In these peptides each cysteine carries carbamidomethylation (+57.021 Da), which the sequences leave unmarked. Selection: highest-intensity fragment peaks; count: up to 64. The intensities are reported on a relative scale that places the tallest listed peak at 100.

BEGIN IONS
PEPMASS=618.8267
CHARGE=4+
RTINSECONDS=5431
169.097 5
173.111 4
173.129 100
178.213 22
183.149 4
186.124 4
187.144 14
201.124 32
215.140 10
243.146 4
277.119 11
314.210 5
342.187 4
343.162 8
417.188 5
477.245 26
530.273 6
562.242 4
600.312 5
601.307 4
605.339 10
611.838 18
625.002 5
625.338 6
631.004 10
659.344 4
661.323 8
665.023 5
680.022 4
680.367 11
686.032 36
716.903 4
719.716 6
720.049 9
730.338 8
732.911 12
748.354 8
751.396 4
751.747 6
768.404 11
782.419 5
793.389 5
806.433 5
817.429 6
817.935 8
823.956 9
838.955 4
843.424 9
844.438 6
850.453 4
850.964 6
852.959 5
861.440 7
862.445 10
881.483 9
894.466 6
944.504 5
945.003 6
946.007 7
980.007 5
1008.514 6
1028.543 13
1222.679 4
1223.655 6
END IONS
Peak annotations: y5 at 477.245, y6 at 605.339, y7 at 768.404, y8 at 881.483, y11 at 1222.679, y11(2+) at 611.838, y14(2+) at 732.911, y15(2+) at 806.433, y19(2+) at 1028.543, y19(3+) at 686.032, b4 at 417.188, b5 at 530.273, b6 at 661.323, b7 at 748.354, b8 at 861.440, b9 at 1008.514, b16(2+) at 852.959, b7-18 at 730.338, b8-18 at 843.424, b16-17(2+) at 844.438, GGK internal at 243.146, PMI internal at 342.187
Peptide call: (-18.01)-EPAHLMSLFGGKPMIIYKGGTSR - possible

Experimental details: Sample source (organism): Macaca mulatta. Experimental condition: material: depleted plasma; health: cortical injury of primary motor cortex; time: 14 days after injury (before second infusion). Enzyme: trypsin. Spectra were acquired by HCD fragmentation; the instrument was Orbitrap Fusion Lumos.